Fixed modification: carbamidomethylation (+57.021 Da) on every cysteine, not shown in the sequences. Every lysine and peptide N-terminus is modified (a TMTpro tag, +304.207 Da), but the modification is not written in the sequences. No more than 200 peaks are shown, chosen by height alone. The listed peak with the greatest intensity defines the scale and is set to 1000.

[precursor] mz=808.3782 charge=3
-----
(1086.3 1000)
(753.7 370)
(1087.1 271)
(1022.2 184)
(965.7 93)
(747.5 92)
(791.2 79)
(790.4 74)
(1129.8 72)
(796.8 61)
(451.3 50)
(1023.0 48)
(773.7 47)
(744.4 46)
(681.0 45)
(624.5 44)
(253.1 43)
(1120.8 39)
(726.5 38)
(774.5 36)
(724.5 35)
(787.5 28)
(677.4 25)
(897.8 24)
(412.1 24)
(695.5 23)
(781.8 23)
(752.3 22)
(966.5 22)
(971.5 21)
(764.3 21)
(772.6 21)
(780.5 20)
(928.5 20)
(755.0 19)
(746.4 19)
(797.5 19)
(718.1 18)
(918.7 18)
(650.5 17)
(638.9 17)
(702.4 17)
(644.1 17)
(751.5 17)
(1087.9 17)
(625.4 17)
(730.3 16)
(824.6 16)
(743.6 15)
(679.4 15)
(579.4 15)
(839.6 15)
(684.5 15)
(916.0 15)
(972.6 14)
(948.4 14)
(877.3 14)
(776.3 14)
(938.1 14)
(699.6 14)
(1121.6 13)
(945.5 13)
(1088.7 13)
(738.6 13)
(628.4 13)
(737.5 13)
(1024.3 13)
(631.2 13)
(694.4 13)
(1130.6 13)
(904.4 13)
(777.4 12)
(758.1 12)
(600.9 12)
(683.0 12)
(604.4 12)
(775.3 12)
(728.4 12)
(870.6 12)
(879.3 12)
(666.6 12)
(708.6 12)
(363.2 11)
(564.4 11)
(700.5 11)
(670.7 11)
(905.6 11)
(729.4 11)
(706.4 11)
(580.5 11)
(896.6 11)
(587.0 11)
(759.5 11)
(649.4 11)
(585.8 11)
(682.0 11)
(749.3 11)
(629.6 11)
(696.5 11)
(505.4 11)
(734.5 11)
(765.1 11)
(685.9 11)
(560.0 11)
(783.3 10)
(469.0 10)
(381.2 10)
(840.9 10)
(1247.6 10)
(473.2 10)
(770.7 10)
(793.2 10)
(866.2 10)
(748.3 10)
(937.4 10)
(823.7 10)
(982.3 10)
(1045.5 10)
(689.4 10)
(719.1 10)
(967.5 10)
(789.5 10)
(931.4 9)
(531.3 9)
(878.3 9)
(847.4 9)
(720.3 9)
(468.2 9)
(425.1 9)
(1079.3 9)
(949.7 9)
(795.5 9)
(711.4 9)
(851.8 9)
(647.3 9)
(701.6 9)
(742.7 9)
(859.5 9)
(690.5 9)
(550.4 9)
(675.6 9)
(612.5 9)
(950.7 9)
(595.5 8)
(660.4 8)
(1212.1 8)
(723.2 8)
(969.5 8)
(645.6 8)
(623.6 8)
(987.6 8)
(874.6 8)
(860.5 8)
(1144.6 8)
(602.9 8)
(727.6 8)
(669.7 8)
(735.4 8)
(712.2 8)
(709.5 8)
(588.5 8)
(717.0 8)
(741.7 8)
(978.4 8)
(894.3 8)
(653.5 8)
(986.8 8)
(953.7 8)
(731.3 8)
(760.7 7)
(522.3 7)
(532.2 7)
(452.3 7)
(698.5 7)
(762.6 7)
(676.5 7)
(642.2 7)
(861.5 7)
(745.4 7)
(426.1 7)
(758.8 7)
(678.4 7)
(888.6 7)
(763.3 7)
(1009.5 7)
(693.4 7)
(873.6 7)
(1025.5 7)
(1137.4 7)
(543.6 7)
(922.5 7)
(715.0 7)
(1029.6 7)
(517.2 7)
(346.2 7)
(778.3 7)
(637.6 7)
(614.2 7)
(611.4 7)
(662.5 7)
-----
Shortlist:
* EQDFFFELDAMDHLQSF [0.99]
Chemical formula: C105[13C]7H156N22[15N]2O34S
Matched intensity: 39%
Cleavages seen: 7 of 16
From protein: Putative RNA-binding protein Luc7-like 2 (LUC7L2, Q9Y383)
Residues: 77-93
Termini: one end was not made by the enzyme
Peak identities:
y2: 253.1
b3: 677.4
b5: 971.5
b8²⁺: 681.0
b13²⁺: 965.7
b14²⁺: 1022.2
b15²⁺: 1086.3
b16²⁺: 1129.8
b16³⁺: 753.7
b3 iso1: 678.4
b5 iso1: 972.6

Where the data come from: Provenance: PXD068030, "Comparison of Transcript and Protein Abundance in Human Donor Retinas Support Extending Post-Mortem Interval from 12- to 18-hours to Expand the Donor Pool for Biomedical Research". The sample material stems from Homo sapiens. Conditions of this sample: material: retina (macular punch inferior to fovea); mixed in multiplex: post-mortem interval 12 h and 18 h, 7 donors; fraction: high pH fraction 23% acetonitrile. The peptides result from digestion with trypsin. Instrument: Orbitrap Eclipse; fragmentation: CID. The fragment scans are low resolution (about ±0.5 m/z).